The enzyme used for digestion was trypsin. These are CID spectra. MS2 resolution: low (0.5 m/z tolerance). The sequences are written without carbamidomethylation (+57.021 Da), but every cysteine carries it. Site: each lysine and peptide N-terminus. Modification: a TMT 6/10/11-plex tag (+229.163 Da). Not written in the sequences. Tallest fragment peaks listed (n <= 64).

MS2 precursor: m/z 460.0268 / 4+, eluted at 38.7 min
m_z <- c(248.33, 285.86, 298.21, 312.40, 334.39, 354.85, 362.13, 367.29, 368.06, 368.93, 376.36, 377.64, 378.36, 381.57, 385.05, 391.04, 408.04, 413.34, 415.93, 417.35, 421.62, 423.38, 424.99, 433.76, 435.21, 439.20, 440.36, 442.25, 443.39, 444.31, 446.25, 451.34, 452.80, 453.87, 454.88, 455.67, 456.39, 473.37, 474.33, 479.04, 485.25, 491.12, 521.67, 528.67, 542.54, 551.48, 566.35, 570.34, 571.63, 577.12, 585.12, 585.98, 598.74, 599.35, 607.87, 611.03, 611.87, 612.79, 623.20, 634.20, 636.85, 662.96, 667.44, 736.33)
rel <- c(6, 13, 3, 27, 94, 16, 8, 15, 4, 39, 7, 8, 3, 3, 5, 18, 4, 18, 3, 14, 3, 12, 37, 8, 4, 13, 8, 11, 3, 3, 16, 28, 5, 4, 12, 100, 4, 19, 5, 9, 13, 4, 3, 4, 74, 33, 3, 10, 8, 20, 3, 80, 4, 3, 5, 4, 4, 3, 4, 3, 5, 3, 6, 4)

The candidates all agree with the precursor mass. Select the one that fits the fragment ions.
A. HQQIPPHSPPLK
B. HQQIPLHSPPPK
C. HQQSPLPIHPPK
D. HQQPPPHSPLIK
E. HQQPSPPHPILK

B. Count the b and y ions that match: 14 for A, 26 for B, 14 for C, 8 for D and 9 for E.

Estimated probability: 0.99
Annotated peaks:
y3²⁺: 285.86
b3²⁺: 312.40
y4²⁺: 334.39
b7³⁺ or y8-H2O³⁺: 362.13
b1: 367.29
b4²⁺: 368.93
y1: 376.36
b8³⁺: 391.04
b9³⁺: 423.38
y6²⁺: 446.25
y2: 473.37
y2+i: 474.33
b7²⁺: 542.54
y8²⁺: 551.48
y3: 570.34
b8²⁺: 585.98
y4: 667.44